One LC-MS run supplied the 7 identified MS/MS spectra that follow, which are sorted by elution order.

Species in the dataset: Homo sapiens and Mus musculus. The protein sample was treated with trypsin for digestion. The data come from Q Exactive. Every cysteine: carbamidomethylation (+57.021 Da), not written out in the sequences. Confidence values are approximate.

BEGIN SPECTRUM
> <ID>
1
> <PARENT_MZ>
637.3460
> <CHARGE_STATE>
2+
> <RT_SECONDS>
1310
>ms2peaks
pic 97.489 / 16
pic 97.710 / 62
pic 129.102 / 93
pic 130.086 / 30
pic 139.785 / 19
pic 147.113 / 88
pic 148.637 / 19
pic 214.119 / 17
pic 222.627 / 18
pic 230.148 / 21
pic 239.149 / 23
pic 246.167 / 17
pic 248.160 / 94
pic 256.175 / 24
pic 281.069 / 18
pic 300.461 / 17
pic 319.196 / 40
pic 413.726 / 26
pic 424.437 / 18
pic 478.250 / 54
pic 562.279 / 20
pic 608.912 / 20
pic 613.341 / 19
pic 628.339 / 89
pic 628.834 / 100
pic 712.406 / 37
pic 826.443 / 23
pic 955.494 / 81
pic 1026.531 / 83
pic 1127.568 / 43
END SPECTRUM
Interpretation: VRQTQVNEATK
Certainty: 0.99
Precursor mass error: -0.9 ppm
Explained peaks:
y1-H2O+ 129.102
y1-NH3+ 130.086
y1+ 147.113
internal VN 214.119
y2-H2O+ 230.148
b2-NH3+ 239.149
y2+ 248.160
b2+ 256.175
y3+ 319.196
b7++ 413.726
b8++ 478.250
y5+ 562.279
b5+ 613.341
precursor-H2O++ 628.339
precursor-NH3++ 628.834
b6+ 712.406
b7+ 826.443
b8+ 955.494
b9+ 1026.531
b10+ 1127.568

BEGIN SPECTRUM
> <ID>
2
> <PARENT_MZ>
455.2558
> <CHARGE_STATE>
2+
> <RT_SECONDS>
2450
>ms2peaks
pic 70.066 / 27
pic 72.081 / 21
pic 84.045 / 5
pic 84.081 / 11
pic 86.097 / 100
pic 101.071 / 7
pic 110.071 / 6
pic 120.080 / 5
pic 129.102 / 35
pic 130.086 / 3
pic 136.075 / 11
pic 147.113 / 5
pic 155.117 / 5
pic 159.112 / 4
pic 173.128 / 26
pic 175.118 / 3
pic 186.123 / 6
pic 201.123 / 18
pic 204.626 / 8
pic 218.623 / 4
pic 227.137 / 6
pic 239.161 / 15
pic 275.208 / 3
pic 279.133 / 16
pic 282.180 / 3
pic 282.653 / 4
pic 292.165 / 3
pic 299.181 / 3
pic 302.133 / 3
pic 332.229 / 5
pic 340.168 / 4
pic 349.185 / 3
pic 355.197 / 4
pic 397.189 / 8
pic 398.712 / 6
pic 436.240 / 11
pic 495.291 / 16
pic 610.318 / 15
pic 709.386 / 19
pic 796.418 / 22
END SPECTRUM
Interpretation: LSVDYGKK
Certainty: 0.99
Precursor mass error: +0.3 ppm
Explained peaks:
Imm-V 72.081
Imm-K-NH3 84.081
Imm-L/I 86.097
y1-H2O+ 129.102
y1-NH3+ 130.086
Imm-Y 136.075
y1+ 147.113
a2+ 173.128
internal GK 186.123
b2+ 201.123
y2+ 275.208
b3-H2O+ 282.180
internal SVD 302.133
y3+ 332.229
internal YGK 349.185
y6++ 355.197
y7++ 398.712
y4+ 495.291
y5+ 610.318
y6+ 709.386
y7+ 796.418

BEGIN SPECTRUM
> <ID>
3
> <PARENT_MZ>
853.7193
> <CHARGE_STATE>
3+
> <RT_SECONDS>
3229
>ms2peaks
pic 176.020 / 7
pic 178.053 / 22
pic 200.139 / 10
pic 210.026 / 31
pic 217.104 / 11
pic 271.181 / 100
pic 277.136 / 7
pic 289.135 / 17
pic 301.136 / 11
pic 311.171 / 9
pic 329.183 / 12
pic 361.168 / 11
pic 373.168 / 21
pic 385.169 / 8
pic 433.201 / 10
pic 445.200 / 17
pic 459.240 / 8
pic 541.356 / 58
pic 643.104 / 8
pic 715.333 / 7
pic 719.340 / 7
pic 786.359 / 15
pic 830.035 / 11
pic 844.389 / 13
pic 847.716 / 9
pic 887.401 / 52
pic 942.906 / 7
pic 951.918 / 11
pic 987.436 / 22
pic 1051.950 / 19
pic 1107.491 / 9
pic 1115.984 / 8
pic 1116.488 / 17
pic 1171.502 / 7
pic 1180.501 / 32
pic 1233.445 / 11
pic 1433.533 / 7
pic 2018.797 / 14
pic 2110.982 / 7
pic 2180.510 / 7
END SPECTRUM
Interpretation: AKEQEAEPEEQEEDSSSDPRLR
Certainty: 0.90
Precursor mass error: -0.3 ppm
Explained peaks:
b2+ 200.139
y4++ 271.181
b3-H2O+ 311.171
b3+ 329.183
b7-NH3++ 385.169
b8-H2O++ 433.201
y8++ 459.240
y4+ 541.356
b7+ 786.359
y21+++ 830.035
precursor-H2O+++ 847.716
y15++ 887.401
y16-H2O++ 942.906
y16++ 951.918
y17++ 987.436
y18++ 1051.950
y19++ 1115.984
y19++ M+1 1116.488
y20-H2O++ 1171.502
y20++ 1180.501
b18+ 2018.797

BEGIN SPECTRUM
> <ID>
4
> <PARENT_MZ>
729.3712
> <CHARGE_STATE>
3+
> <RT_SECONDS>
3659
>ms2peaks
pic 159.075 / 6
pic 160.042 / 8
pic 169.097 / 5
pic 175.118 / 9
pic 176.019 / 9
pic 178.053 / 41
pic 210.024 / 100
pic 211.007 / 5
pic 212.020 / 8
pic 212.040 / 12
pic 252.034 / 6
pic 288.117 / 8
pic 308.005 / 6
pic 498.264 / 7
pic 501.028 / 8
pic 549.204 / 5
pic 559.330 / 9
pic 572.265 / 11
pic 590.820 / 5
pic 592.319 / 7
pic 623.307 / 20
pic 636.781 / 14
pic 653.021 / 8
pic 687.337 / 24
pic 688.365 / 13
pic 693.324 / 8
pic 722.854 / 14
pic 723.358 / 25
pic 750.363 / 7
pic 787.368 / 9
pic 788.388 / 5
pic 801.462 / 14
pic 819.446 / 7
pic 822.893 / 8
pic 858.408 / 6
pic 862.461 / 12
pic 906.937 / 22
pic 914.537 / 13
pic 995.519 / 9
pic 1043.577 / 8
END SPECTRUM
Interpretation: (-17.03)-QQGDHSLKEHELLEQQKR
Certainty: 0.90
Precursor mass error: +1.9 ppm
Explained peaks:
y1+ 175.118
b5+ 549.204
y4+ 559.330
b10++ 572.265
y9++ 590.820
b11++ 636.781
y5+ 688.365
b12++ 693.324
precursor-H2O+++ 723.358
y6+ 801.462
y13++ 819.446
y7+ 914.537
y8+ 1043.577

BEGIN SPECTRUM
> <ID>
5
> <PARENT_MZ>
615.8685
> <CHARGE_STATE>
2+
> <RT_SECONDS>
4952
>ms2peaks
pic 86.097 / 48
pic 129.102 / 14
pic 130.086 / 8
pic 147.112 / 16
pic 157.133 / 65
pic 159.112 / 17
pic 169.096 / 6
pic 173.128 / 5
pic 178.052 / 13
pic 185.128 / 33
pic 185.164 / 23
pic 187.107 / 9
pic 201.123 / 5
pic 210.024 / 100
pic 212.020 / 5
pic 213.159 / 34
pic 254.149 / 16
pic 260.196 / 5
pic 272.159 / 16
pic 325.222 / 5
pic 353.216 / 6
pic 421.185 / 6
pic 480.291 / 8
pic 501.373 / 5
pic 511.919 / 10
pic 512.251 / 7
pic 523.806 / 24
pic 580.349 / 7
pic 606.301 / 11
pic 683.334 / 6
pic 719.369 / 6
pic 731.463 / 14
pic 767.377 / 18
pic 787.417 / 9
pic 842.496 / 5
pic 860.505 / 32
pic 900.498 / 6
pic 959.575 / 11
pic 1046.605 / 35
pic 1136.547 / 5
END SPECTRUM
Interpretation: ALSVETEKLLK
Certainty: 0.99
Precursor mass error: -0.5 ppm
Explained peaks:
Imm-L/I 86.097
y1-H2O+ 129.102
y1-NH3+ 130.086
y1+ 147.112
a2+ 157.133
internal SV-CO 159.112
internal SV-H2O 169.096
internal LS-CO 173.128
b2+ 185.128
internal SV 187.107
internal LS 201.123
b3-H2O+ 254.149
y2+ 260.196
b3+ 272.159
b4-H2O+ 353.216
y8++ 480.291
y4+ 501.373
y9++ 523.806
y10++ 580.349
y6+ 731.463
y7-H2O+ 842.496
y7+ 860.505
y8+ 959.575
y9+ 1046.605

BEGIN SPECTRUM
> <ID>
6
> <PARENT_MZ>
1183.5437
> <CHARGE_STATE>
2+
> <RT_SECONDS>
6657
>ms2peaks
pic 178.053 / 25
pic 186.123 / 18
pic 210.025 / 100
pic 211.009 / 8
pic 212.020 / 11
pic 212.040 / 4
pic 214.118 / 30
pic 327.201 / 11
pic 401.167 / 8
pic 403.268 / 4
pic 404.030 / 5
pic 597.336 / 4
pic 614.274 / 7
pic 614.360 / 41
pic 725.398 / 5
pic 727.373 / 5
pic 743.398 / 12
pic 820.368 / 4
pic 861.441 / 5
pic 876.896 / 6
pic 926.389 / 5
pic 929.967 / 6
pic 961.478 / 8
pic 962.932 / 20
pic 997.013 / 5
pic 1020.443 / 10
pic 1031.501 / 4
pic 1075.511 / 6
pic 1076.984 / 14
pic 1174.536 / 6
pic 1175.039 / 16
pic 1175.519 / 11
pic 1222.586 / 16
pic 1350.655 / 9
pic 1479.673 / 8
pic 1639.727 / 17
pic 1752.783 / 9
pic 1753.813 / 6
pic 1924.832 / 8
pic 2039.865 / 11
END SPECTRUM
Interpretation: NVIDGDLCEQFNSMEPNKQK
Certainty: 0.99
Precursor mass error: +2.1 ppm
Explained peaks:
a2+ 186.123
b2+ 214.118
b3+ 327.201
internal IDGD 401.167
y3+ 403.268
y5-NH3+ 597.336
b6+ 614.274
y5+ 614.360
y6-H2O+ 725.398
b7+ 727.373
y6+ 743.398
y13++ 820.368
y14++ 876.896
y8+ 961.478
y16++ 962.932
y17++ 1020.443
y9+ 1075.511
y18++ 1076.984
precursor-H2O++ 1174.536
precursor-NH3++ 1175.039
y10+ 1222.586
y11+ 1350.655
y12+ 1479.673
y13+ 1639.727
y14+ 1752.783
y16+ 1924.832
y17+ 2039.865

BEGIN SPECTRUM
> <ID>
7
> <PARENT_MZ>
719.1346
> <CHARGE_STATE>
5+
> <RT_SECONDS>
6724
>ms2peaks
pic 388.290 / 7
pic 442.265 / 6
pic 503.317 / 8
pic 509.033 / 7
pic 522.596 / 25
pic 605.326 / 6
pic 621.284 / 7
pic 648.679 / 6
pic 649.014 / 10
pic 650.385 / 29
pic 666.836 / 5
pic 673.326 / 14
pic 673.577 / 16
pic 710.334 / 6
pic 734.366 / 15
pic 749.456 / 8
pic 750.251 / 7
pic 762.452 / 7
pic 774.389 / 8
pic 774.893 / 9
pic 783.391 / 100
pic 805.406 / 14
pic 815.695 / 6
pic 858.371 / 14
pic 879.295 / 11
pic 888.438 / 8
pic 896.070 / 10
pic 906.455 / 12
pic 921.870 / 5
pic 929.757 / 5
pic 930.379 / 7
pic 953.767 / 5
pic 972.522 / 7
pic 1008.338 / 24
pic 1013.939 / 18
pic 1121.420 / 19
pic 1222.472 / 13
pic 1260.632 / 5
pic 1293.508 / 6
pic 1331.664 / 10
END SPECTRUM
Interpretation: LAKEYEATLEECCAKDDPHACYSTVFDKLK
Certainty: 0.90
Precursor mass error: -0.0 ppm
Explained peaks:
y3+ 388.290
b4+ 442.265
y4+ 503.317
y13+++ 522.596
b5+ 605.326
y5+ 650.385
b12-H2O++ 710.334
b6+ 734.366
y6+ 749.456
y13-H2O++ 774.389
y13-H2O++ M+1 774.893
y13++ 783.391
b7+ 805.406
y21+++ 858.371
b8-H2O+ 888.438
y22+++ 896.070
b8+ 906.455
y23+++ 929.757
b17++ 1013.939
y10+ 1260.632
y11+ 1331.664